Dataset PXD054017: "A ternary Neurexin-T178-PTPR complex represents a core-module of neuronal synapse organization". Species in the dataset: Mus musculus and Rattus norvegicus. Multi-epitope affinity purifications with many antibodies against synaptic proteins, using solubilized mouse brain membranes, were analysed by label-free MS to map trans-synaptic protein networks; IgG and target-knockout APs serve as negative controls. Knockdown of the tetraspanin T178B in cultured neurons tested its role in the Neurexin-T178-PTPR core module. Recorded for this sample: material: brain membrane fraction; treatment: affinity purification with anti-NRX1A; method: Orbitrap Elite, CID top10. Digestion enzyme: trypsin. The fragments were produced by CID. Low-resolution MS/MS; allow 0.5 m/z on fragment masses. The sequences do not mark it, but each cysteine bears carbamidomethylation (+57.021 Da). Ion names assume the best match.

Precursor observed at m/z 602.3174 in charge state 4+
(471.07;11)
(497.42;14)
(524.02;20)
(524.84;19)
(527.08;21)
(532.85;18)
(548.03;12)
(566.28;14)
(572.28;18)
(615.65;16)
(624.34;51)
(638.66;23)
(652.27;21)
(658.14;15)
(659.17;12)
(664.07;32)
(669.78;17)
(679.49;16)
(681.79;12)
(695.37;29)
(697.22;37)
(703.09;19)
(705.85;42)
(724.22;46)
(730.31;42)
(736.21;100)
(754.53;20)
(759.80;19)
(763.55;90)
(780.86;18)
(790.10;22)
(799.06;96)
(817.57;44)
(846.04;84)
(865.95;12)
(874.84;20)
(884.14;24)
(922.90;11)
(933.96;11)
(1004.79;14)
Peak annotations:
572.28: y5
624.34: y11 2+
705.85: y12 2+
471.07: y12 3+
763.55: y13 2+
799.06: y14 2+
884.14: y16 2+
1004.79: y18 2+
703.09: y19 3+
736.21: y20 3+
527.08: b5
697.22: b7
874.84: b16 2+ or y16-H2O 2+
Sequences that fit:
1. SIVVQIGIADYFKEPSSPEAQK	confident, 99%
Calculated monoisotopic mass: 2405.2478 Da
Share of listed intensity explained: 47%
Backbone bonds with an ion: 11 of 21